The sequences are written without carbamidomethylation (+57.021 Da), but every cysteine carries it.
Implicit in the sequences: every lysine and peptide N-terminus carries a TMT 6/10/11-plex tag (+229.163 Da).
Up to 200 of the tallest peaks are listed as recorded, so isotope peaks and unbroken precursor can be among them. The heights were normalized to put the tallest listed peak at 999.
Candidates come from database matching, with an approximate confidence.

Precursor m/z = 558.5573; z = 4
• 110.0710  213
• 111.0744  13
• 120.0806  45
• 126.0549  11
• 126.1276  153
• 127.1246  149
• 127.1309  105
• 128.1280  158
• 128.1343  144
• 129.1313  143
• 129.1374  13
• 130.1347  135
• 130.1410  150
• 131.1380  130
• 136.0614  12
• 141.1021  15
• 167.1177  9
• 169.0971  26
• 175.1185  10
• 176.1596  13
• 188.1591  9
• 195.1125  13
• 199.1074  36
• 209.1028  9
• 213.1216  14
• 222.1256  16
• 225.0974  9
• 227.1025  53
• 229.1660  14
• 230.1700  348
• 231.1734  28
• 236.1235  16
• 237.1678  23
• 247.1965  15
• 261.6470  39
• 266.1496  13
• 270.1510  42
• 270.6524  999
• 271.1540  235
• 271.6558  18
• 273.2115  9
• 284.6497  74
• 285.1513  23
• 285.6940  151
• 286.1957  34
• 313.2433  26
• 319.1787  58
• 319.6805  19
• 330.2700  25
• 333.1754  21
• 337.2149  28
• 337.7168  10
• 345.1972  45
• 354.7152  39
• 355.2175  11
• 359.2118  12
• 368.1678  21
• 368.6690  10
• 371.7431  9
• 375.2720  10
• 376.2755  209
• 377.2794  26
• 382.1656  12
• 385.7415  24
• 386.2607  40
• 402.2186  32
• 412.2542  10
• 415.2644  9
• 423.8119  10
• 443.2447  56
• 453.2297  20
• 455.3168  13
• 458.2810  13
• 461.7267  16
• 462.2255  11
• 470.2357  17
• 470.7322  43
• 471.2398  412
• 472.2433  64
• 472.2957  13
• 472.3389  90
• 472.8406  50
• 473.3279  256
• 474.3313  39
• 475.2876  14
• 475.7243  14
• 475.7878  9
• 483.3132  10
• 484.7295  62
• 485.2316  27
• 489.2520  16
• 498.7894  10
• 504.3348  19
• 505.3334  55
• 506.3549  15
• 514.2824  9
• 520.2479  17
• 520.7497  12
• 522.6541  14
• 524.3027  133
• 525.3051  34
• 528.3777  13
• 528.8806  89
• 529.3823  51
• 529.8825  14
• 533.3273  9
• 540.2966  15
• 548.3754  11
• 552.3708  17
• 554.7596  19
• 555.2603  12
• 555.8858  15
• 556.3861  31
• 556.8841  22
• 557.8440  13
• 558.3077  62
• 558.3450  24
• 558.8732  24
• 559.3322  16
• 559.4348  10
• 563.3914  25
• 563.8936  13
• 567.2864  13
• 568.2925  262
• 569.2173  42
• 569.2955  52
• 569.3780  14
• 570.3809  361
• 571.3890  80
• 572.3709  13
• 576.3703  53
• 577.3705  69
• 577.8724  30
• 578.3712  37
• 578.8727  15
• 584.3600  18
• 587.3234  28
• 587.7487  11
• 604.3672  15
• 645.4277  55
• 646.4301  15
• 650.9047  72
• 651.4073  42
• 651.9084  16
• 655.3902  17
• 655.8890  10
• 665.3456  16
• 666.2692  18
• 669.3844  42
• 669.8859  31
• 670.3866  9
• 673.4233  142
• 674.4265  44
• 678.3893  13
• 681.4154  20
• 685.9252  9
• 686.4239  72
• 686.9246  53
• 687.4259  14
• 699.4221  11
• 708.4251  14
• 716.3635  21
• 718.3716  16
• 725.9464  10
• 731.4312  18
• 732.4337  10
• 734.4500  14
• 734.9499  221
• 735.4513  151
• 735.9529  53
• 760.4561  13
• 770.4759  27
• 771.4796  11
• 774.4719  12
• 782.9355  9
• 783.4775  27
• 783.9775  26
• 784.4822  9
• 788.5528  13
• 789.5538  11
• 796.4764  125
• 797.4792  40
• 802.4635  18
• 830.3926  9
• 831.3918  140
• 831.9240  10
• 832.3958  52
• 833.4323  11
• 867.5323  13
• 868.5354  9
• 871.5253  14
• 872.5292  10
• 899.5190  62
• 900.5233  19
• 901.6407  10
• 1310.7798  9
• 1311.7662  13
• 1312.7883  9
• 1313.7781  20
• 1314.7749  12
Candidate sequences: {"DGS[Phospho]PPPAFKPEPPK": "99%"}
Calculated monoisotopic mass: 2230.2008 Da
Precursor mass error: -0.3 ppm
Intensity explained: 56%
Observed mass: 2230.200 Da
Annotated peaks: b3-H3PO4 = 471.24 | y3 = 570.38 | intact tag = 230.17 | b4-H3PO4 = 568.29 | y2 = 473.33 | y9^2 = 734.95 | y1 = 376.28 | tag reporter = 128.13 | tag reporter = 126.13 | y3^2 = 285.69 | y9^2 iso1 = 735.45 | tag reporter = 130.14 | tag reporter = 127.12 | tag reporter = 128.13 | tag reporter = 129.13 | PAFK internal = 673.42 | tag reporter = 130.13 | tag reporter = 131.14 | y5 = 796.48 | tag reporter = 127.13 | y3 iso1 = 571.39 | y8^2 = 686.42 | y7^2 = 650.90 | y6^2 = 577.37 | b3-H3PO4 iso1 = 472.24 | PAFKPE internal = 899.52 | y8^2 iso1 = 686.92 | y9^2 iso2 = 735.95 | AFK internal = 576.37 | b4-H3PO4 iso1 = 569.30 | b1 = 345.20 | imm(F) = 120.08 | PAFK internal iso1 = 674.43 | y7^2 iso1 = 651.41 | b3 = 569.22 | b9-H3PO4^2 = 669.38 | y5 iso1 = 797.48 | y2 iso1 = 474.33 | y6^2 iso2 = 578.37 | y3^2 iso1 = 286.20 | b2 = 402.22 | b9-H3PO4^2 iso1 = 669.89 | y6^2 iso1 = 577.87 | intact tag iso1 = 231.17 | y10^2 = 783.48 | PPAFK internal = 770.48 | y1 iso1 = 377.28 | y10^2 iso1 = 783.98 | y2^2 = 237.17 | y4-H2O = 681.42 | PAFKPE internal iso1 = 900.52 | FKPE internal = 731.43 | b4 = 666.27 | KPE internal = 584.36 | y3-H2O = 552.37 | b9^2 = 718.37 | b5-H3PO4 = 665.35 | y7^2 iso2 = 651.91 | y6^2 iso3 = 578.87 | y10^3 = 522.65 | y8^2 iso2 = 687.43 | tag reporter = 129.14 | y2-H2O = 455.32 | PPA internal = 266.15 | PPPAFK internal = 867.53 | y10-H2O^2 = 774.47 | y4 = 699.42 | PPAFK internal iso1 = 771.48 | b7-H3PO4 = 833.43 | y9-H2O^2 = 725.95 | FKPE internal iso1 = 732.43 | b9-H3PO4^2 iso2 = 670.39 | PPPAFK internal iso1 = 868.54 | y10^2 iso2 = 784.48

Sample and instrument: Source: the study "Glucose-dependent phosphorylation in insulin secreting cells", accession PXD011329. The specimen is from Rattus norvegicus. Sample conditions: strain: INS-1E; material: cell lysate; medium: Krebs-Ringer bicarbonate HEPES buffer; extract: TiO2 phosphopeptide-enriched; multiplexed conditions: high glucose 16.7 mM and low glucose 2.5 mM at 5, 30 and 60 min. The enzyme used for digestion was trypsin. Spectrometer: LTQ Orbitrap Elite.